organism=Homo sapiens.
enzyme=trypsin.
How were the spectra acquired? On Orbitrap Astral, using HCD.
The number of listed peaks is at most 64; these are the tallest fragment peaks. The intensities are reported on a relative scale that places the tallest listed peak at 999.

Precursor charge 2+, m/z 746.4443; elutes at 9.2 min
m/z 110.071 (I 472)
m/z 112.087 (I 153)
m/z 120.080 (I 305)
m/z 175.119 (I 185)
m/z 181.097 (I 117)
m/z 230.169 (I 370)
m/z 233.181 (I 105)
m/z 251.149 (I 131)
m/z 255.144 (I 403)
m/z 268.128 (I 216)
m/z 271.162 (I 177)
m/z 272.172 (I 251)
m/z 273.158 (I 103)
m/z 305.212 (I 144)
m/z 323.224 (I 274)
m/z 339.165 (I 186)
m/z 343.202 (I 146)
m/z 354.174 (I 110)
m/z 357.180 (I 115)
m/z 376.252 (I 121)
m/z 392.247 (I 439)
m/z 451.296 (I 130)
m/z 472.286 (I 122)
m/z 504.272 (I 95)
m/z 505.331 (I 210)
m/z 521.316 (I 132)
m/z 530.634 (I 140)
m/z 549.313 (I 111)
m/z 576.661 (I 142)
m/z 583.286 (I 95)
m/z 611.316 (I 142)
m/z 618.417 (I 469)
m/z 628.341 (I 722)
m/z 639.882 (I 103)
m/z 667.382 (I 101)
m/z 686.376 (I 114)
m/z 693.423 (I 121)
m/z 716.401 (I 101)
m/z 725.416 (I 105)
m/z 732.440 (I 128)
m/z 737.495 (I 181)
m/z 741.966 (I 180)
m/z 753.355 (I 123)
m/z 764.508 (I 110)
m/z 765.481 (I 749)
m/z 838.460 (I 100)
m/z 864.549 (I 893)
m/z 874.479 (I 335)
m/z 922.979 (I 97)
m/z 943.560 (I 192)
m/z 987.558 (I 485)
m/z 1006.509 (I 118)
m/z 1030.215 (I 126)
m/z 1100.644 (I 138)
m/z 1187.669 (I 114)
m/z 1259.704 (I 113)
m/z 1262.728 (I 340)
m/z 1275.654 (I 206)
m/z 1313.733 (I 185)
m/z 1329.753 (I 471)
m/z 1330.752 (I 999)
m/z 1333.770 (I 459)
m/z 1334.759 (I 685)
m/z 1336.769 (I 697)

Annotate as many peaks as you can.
[(864.549, "b5"), (765.481, "b4"), (628.341, "y6"), (987.558, "y9"), (618.417, "b3"), (392.247, "b1"), (255.144, "y2-NH3"), (874.479, "y8"), (120.080, "imm. F"), (272.172, "y2"), (505.331, "b2"), (175.119, "y1"), (112.087, "imm. R-NH3"), (305.212, "cleaved tag"), (611.316, "y6-NH3"), (1100.644, "y10"), (357.180, "int(PTSA)")]

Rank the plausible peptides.
(+304.21)-SILFVPTSAPR [99%]

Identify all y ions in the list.
y1, y2, y6, y8, y9 and y10.

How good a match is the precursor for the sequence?
Expected m/z 746.4464; deviation -2.8 ppm.